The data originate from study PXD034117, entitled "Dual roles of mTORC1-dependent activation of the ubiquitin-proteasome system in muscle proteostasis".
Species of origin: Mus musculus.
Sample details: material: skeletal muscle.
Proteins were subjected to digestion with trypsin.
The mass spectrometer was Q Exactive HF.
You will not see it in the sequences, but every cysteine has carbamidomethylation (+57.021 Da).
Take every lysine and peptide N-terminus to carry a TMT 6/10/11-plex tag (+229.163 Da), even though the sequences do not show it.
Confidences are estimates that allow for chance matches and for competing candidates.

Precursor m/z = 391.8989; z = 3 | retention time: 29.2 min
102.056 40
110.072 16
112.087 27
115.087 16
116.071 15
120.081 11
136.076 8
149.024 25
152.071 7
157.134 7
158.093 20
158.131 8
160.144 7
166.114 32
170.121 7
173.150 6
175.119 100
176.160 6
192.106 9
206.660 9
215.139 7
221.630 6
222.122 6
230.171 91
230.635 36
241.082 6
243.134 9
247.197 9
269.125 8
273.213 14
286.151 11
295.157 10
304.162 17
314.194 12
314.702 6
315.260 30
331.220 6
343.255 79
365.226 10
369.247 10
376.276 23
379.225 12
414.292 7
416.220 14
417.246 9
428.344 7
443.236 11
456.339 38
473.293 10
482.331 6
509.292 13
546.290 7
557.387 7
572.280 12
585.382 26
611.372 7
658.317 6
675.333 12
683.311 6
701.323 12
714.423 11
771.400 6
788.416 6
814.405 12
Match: LLEEERR
Posterior probability: 99%
Modifications: only the fixed ones | Elemental formula: C47[13C]4H89N14[15N]O16 | Cleavages seen: 6 of 6 | Order not shown by the fragments: none
Peaks accounted for:
102.056 40 imm E
110.072 16 ?
112.087 27 imm R-NH3
115.087 16 ?
116.071 15 ?
120.081 11 ?
136.076 8 ?
149.024 25 ?
152.071 7 ?
157.134 7 ?
158.093 20 y1-NH3
158.131 8 ?
160.144 7 ?
166.114 32 y2²⁺
170.121 7 ?
173.150 6 ?
175.119 100 y1
176.160 6 ?
192.106 9 ?
206.660 9 ?
215.139 7 LE-CO internal
221.630 6 y3-H2O²⁺
222.122 6 y3-NH3²⁺
230.171 91 whole tag
230.635 36 y3²⁺
241.082 6 ?
243.134 9 LE internal
247.197 9 ?
269.125 8 ?
273.213 14 ?
286.151 11 y4-H2O²⁺
295.157 10 y4²⁺
304.162 17 ?
314.194 12 y2-NH3
314.702 6 ?
315.260 30 a1
331.220 6 y2
343.255 79 b1
365.226 10 ?
369.247 10 ?
376.276 23 ?
379.225 12 ?
414.292 7 ?
416.220 14 y6²⁺
417.246 9 ?
428.344 7 a2
443.236 11 y3-NH3
456.339 38 b2
473.293 10 ?
482.331 6 ?
509.292 13 ?
546.290 7 ?
557.387 7 a3
572.280 12 y4-NH3
585.382 26 b3
611.372 7 ?
658.317 6 ?
675.333 12 ?
683.311 6 ?
701.323 12 y5-NH3
714.423 11 b4
771.400 6 ?
788.416 6 ?
814.405 12 y6-NH3